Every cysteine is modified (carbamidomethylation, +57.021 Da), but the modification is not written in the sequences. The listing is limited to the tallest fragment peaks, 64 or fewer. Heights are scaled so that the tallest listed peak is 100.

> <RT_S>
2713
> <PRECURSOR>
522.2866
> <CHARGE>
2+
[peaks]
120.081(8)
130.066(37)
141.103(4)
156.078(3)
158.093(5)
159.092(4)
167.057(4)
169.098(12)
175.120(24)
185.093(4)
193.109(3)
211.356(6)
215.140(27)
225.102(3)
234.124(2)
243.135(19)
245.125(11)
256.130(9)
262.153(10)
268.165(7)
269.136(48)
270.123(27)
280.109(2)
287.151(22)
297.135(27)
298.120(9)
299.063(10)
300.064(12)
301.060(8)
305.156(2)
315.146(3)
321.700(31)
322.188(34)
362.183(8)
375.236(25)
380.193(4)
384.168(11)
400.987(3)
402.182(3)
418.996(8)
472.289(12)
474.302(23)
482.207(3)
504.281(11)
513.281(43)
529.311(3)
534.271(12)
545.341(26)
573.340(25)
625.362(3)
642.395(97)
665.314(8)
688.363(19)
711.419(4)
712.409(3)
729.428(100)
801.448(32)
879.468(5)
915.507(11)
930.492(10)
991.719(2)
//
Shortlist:
  QWSPAVLSR (prob. 0.99)
PTMs: none
Chemical formula: C47H74N14O13
Calculated monoisotopic mass: 1042.5560 Da
Error: +2.6 ppm
Intensity explained: 56%
Source protein: Acyl-CoA dehydrogenase family protein (BruAb2_0626, Q577Z7)
Position in protein: 162-170
Organism: Brucella abortus
Residues whose order the peaks leave open: none
Peak identities:
mz,ion
141.103,internal-PA-CO
158.093,y1-NH3
159.092,Imm-W
169.098,internal-PA
175.120,y1
185.093,internal-SP
245.125,y2-NH3
256.130,internal-SPA
262.153,y2
268.165,internal-PAV
287.151,a2
297.135,b2-H2O
298.120,b2-NH3
315.146,b2
321.700,y6 2+
375.236,y3
384.168,b3-H2O
402.182,b3
474.302,y4
482.207,b4-NH3
513.281,prec-H2O 2+
545.341,y5
625.362,y6-NH3
642.395,y6
711.419,y7-H2O
729.428,y7
915.507,y8

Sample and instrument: The sample derives from Brucella abortus. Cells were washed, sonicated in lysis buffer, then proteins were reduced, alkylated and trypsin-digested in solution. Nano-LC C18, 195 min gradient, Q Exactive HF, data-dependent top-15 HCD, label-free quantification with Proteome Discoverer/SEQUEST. Sample conditions: strain: 104-M; material: cells. The protease here was trypsin.